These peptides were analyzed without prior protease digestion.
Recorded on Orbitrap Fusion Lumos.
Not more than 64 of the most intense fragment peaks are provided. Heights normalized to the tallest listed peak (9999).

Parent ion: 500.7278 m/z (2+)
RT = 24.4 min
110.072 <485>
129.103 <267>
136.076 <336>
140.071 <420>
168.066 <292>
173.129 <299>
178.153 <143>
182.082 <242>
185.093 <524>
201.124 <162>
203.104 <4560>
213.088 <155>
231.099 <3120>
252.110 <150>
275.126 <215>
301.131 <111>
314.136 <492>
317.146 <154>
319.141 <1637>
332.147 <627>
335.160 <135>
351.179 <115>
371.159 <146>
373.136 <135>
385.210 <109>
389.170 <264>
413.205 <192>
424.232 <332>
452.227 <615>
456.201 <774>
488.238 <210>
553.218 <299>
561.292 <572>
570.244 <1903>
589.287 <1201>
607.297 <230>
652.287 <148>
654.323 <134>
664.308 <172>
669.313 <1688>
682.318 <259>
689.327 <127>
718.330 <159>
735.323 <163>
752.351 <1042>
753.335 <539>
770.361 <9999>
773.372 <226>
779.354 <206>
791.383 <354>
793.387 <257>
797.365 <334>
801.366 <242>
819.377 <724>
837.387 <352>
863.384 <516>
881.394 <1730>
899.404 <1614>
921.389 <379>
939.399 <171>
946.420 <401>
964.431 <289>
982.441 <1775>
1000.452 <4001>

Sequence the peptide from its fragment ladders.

Neutral precursor mass: 999.441 Da, from m/z 500.7278 at charge 2+.

The y series is read from the C-terminus and starts from water plus a proton (19.018):
y1 182.082: +163.064 = Y
y2 319.141: +137.059 = H
y3 456.201: +137.060 = H
y4 570.244: +114.043 = N
y5 669.313: +99.069 = V
y6 770.361: +101.048 = T
y7 899.404: +129.043 = E
Step from the final y ion to the whole peptide (MH+): 101.04 = T

b ladder (N-terminus first), start = proton (1.007):
b2 231.099: +230.092 = a gap (could be E + T, or M + V, in either order)
b3 332.147: +101.048 = T
b? 682.318: +350.171 = a gap, not read here
b? 819.377: +137.059 = H
What remains between the final b ion and the whole peptide (MH+, less water)? 163.06 = Y

For the matched peptide, TETVNHHY, the calculated mass is 999.441 Da.

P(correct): 99%
Explained peaks:
- y1, 182.082
- y2, 319.141
- y3, 456.201
- y4, 570.244
- y5, 669.313
- y5^2+, 335.160
- y6, 770.361
- y7, 899.404
- b2, 231.099
- b3, 332.147
- b6, 682.318
- b7, 819.377
- y2-H2O, 301.131
- y4-NH3, 553.218
- y5-NH3, 652.287
- y6-H2O, 752.351
- y6-NH3, 753.335
- y7-H2O, 881.394
- b2-H2O, 213.088
- b3-H2O, 314.136
- b4-H2O, 413.205
- b6-H2O, 664.308
- b7-H2O, 801.366
- a2, 203.104
- a6, 654.323
- a7, 791.383
- p, 1000.452
- TV-CO internal, 173.129
- TV internal, 201.124
- NH internal, 252.110
- HH internal, 275.126
- VNH internal, 351.179
- NHH internal, 389.170
- TVNH internal, 452.227
- VNHH internal, 488.238
- H immonium, 110.072
- Y immonium, 136.076